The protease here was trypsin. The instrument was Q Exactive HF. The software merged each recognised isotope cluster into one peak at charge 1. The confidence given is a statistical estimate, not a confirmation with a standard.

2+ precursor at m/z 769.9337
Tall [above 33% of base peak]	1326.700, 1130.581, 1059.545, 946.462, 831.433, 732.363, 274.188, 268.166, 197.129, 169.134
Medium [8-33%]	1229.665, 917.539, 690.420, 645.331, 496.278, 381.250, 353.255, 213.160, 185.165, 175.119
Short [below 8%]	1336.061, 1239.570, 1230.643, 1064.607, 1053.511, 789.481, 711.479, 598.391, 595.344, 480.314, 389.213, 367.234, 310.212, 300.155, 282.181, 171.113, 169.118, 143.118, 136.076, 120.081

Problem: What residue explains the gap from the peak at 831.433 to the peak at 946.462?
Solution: The step is 115.029; aspartate (D) has residue mass 115.027 and matches it.

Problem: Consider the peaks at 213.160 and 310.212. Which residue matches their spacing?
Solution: They sit 97.052 apart, and that matches proline (P) (residue mass 97.053).

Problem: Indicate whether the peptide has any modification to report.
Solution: The answer is no.

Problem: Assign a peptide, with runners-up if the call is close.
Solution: VLPVALDVSNAADVR (confident)

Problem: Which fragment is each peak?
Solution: 175.119 = y1 | 274.188 = y2 | 389.213 = y3 | 645.331 = y6 | 732.363 = y7 | 831.433 = y8 | 946.462 = y9 | 1059.545 = y10 | 1130.581 = y11 | 1326.700 = y13 | 213.160 = b2 | 310.212 = b3 | 480.314 = b5 | 690.420 = b7-H2O | 789.481 = b8-H2O | 185.165 = a2 | 143.118 = int VA-CO | 169.134 = int PV-CO | 171.113 = int VA | 197.129 = int PV | 268.166 = int PVA | 300.155 = int ALD | 381.250 = int LPVA | 496.278 = int PVALD | 595.344 = int PVALDV

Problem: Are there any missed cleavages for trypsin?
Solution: No missed cleavages.

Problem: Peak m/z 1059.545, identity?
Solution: The ion observed at m/z 1059.545 is y10. It represents the last 10 residues (LDVSNAADVR), charge 1+.